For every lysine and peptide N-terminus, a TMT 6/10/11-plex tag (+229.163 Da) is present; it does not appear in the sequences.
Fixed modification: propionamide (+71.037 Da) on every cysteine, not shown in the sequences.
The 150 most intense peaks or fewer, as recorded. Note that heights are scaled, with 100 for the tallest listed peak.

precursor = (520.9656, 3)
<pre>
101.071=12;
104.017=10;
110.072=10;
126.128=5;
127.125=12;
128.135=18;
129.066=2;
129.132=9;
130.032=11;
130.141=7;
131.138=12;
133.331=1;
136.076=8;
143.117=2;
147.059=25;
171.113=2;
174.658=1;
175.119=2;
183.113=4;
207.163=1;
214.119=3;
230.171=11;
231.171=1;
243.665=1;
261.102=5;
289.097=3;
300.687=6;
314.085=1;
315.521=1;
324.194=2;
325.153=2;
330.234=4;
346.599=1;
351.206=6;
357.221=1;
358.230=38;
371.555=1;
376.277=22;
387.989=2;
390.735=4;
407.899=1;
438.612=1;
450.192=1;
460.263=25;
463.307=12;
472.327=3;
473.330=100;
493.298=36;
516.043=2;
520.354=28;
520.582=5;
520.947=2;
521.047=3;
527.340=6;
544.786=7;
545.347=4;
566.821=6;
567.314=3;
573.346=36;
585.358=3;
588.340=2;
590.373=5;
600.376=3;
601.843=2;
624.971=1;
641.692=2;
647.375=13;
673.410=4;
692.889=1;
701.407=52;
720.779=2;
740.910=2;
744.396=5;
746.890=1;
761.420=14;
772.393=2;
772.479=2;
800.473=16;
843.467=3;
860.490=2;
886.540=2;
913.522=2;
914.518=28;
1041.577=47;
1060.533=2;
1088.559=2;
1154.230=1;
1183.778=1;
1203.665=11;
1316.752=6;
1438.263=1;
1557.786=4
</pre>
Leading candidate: TEIQVNCPK
Confidence: almost certain
Not ruled out: n/a
Modifications: only the fixed ones | Calculated mass: 1559.8747 Da | Intensity explained: 54% | Bonds covered: 7 of 8 | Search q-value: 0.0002 | Residues the ladder does not order: T1-E2
Fragment ions: 376.277 y1, 473.330 y2, 647.375 y3, 324.194 y3^2, 761.420 y4, 860.490 y5, 460.263 b2, 573.346 b3, 701.407 b4, 800.473 b5, 914.518 b6, 1088.559 b7, 744.396 y4-17, 843.467 y5-17, 545.347 a3, 673.410 a4, 772.479 a5, 214.119 internal VN, 261.102 internal NC-28, 289.097 internal NC, 101.071 Imm-Q, 230.171 tag ion, 126.128 tag reporter, 127.125 tag reporter, 128.135 tag reporter, 129.132 tag reporter, 130.141 tag reporter, 131.138 tag reporter, 231.171 tag ion 13C

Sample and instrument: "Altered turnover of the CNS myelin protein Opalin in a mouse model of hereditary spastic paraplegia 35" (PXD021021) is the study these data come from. Species: Mus musculus. Experimental condition: material: brain myelin; mixed conditions: wild type and FA2H knockout at 6, 13 and 17 months. Proteins were proteolysed with trypsin. The data come from LTQ Orbitrap Velos. Fragment m/z values are singly charged equivalents where a charge could be assigned, and as recorded otherwise.